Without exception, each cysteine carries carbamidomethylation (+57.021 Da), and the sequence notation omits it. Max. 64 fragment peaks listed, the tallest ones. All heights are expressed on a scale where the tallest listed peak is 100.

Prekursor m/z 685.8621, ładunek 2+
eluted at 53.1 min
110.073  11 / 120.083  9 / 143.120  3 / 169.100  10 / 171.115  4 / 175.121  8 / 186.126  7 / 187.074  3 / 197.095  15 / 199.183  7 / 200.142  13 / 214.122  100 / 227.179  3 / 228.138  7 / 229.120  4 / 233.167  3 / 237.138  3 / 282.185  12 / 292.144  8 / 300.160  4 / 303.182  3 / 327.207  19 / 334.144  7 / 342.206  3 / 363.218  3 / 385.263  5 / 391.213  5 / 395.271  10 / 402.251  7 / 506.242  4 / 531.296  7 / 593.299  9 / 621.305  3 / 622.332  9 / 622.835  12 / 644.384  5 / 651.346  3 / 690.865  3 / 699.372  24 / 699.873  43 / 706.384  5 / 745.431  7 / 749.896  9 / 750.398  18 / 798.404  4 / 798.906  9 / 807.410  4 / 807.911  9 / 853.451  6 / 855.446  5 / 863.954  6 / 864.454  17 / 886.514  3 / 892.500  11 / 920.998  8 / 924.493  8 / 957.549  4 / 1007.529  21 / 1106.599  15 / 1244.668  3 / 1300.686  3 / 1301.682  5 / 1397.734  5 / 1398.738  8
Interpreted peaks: 120.083 immonium F | 186.126 y2-H2O | 187.074 b2 | 334.144 b3 | 593.299 y7 | 706.384 y8 | 853.451 y9 | 924.493 y10
First choice: GEFIAFIGTSGSGK
Match probability: 90%
Not ruled out: none
Mass error: +15.9 ppm | Share of listed intensity explained: 9% | Measured neutral mass: 1369.710 Da | Order taken from the database: G1-E2, G8-K14
Apparently also in the isolation window: VNIIDTPGHVDFTIEVQR, 3+, precursor 685.04. Ions: 175.121 y1 | 214.122 b2 | 303.182 y2 | 327.207 b3 | 402.251 y3 | 531.296 y4 | 644.384 y5 | 745.431 y6 | 892.500 y7 | 1007.529 y8 | 1106.599 y9 | 1300.686 y11 | 1397.734 y12

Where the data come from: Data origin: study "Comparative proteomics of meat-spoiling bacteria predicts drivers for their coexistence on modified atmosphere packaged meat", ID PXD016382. Recorded for this sample: material: bacterial cells; medium: meat simulation medium; time: exponential growth phase. The digestion used trypsin. Run on Q Exactive HF-X, fragmented with HCD.